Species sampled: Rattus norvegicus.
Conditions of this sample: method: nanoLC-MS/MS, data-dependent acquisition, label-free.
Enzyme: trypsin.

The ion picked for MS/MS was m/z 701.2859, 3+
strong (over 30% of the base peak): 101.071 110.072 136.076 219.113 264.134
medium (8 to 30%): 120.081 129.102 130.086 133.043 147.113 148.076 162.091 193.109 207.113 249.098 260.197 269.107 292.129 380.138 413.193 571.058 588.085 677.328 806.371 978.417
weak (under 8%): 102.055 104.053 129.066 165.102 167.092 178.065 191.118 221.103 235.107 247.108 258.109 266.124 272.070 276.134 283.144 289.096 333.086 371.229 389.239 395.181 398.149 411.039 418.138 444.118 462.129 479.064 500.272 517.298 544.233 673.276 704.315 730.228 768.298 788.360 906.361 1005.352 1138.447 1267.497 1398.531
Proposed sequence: (+57.02)-AYFQHMEC(+57.02)GDEC(+57.02)QELK, strong
Formula: C87H128N24O31S3; Calculated monoisotopic mass: 2100.8339 Da; Bond coverage: 13 of 15; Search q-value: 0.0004; Protein's organism: Rattus norvegicus; Observed mass: 2100.836 Da; Residues the ladder does not order: F3-Q4, G9-D10
Fragment matches:
147.113: y1
260.197: y2
389.239: y3
517.298: y4
677.328: y5
806.371: y6
978.417: y8
1138.447: y9
1267.497: y10
1398.531: y11
768.298: y12^2
129.066: b1
292.129: b2
704.315: b5
129.102: y1-H2O
130.086: y1-NH3
371.229: y3-H2O
500.272: y4-NH3
788.360: y6-H2O
101.071: a1
264.134: a2
258.109: int. QE
266.124: int. QH
269.107: int. HM
276.134: int. FQ
289.096: int. C(+57.02)Q
333.086: int. C(+57.02)GD
380.138: int. HME-H2O
398.149: int. HME
413.193: int. FQH
418.138: int. EC(+57.02)Q
462.129: int. EC(+57.02)GD
544.233: int. FQHM
102.055: immonium E
104.053: immonium M
110.072: immonium H
120.081: immonium F
133.043: immonium C(cam)
136.076: immonium Y